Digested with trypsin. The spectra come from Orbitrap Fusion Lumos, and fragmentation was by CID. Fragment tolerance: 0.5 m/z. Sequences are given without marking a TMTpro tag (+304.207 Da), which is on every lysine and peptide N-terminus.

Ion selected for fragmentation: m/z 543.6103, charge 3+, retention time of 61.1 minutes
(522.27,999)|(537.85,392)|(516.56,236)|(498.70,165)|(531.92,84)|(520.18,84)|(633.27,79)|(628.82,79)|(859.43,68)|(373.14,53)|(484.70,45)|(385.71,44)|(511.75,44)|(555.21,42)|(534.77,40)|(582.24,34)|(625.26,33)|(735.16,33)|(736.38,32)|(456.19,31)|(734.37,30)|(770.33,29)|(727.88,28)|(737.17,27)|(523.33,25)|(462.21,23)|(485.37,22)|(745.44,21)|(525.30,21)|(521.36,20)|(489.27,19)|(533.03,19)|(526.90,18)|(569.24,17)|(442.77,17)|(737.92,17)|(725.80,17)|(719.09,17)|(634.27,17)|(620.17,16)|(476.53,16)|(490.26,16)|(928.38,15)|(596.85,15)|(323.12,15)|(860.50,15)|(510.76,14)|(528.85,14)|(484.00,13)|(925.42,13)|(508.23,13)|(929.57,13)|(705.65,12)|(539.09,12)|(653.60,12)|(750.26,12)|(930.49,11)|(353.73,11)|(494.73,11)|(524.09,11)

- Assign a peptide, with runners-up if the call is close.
  YNYNHLM[+15.9949]PTR 99%

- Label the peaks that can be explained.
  {"y3": 373.14, "y4": 520.18, "y5": 633.27, "y6": 770.33, "y6(2+)": 385.71, "b2": 582.24, "b3": 745.44, "b4": 859.43, "b5(2+)": 498.70, "b6(2+)": 555.21, "b7(2+)": 628.82, "b9(2+)": 727.88, "parent-H2O(3+)": 537.85, "y4 iso1": 521.36, "y5 iso1": 634.27, "b4 iso1": 860.50}

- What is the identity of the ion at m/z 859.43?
  The signal at m/z 859.43 is annotated b4: the first 4 residues (YNYN), charge 1+.

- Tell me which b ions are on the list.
  b2, b3, b4, b5, b6, b7 and b9.

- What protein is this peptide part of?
  Large ribosomal subunit protein eL27 (Rpl27, P61358), residues 75 to 84.

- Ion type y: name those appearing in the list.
  y3, y4, y5 and y6.